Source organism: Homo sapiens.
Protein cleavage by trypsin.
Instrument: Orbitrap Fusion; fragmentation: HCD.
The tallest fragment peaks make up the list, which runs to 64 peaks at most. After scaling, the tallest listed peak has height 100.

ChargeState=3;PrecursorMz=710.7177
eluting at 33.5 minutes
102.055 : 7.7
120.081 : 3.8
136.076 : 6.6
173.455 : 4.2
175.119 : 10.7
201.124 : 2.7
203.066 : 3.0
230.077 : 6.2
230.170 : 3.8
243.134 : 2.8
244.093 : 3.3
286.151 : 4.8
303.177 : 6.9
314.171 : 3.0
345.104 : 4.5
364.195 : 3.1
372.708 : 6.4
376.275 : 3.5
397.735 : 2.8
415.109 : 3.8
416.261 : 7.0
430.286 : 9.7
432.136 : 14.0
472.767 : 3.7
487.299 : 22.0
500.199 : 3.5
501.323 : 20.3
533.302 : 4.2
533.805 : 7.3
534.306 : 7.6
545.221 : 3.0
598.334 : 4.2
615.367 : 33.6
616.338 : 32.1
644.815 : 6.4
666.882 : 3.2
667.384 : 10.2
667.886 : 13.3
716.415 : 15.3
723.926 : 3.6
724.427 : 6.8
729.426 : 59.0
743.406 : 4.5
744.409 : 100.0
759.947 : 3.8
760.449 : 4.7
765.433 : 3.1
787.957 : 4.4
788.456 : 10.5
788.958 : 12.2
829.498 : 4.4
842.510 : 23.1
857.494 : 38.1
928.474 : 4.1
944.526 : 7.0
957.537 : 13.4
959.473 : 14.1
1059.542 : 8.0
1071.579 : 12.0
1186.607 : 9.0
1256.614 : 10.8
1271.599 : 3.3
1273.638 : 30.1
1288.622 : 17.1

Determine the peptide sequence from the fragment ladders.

Charge 3+ and m/z 710.7177 put the neutral mass of the precursor at 2129.131 Da.

From the C-terminus, the y series, with water plus one proton (19.018) as its origin:
y1 175.119: +156.101 = R
y2 303.177: +128.058 = Q
y3 416.261: +113.084 = L/I
y4 487.299: +71.038 = A
y5 616.338: +129.039 = E
y6 729.426: +113.088 = L/I
y7 842.510: +113.084 = L/I
y8 957.537: +115.027 = D
y9 1071.579: +114.042 = N
y10 1186.607: +115.028 = D
y11 1273.638: +87.031 = S
How far from the last y ion to MH+? 856.50 = unidentified residues

The b series goes from the N-terminus, and its starting value is a proton (1.007):
b2 430.286: +429.279 = a gap that may be L/I + S, or T + V, after taking off the terminal +229.16 (this step gives no order)
b3 501.323: +71.037 = A
b4 615.367: +114.044 = N
b5 744.409: +129.042 = E
b6 857.494: +113.085 = L/I
b7 944.526: +87.032 = S
b8 1059.542: +115.016 = D
b10 1288.622: +229.080 = a gap that may be D + N (this step gives no order)

Result: (429.279 Da)ANELSDNDLLEALQR, incomplete where a mass is shown. Each L may be isoleucine.

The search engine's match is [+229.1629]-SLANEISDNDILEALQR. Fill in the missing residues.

- [+229.1629]-SL: calculated 429.279, observed 429.279
Calculated mass 2129.117 Da; observed 2129.131 Da.

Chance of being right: 0.90
Peak annotations: imm. E = 102.055, y1 = 175.119, internal IS = 201.124, internal SD = 203.066, internal DN = 230.077, cleaved tag = 230.170, internal EI = 243.134, internal NE = 244.093, y2-17 = 286.151, y2 = 303.177, internal LEA = 314.171, internal DND = 345.104, y3 = 416.261, b2 = 430.286, internal SDND = 432.136, y4 = 487.299, b3 = 501.323, b4-17 = 598.334, b4 = 615.367, y5 = 616.338, a5 = 716.415, y6 = 729.426, b5 = 744.409, a6 = 829.498, y7 = 842.510, b6 = 857.494, b7 = 944.526, y8 = 957.537, b8 = 1059.542, y9 = 1071.579, y10 = 1186.607, y11-17 = 1256.614, b10-17 = 1271.599, y11 = 1273.638, b10 = 1288.622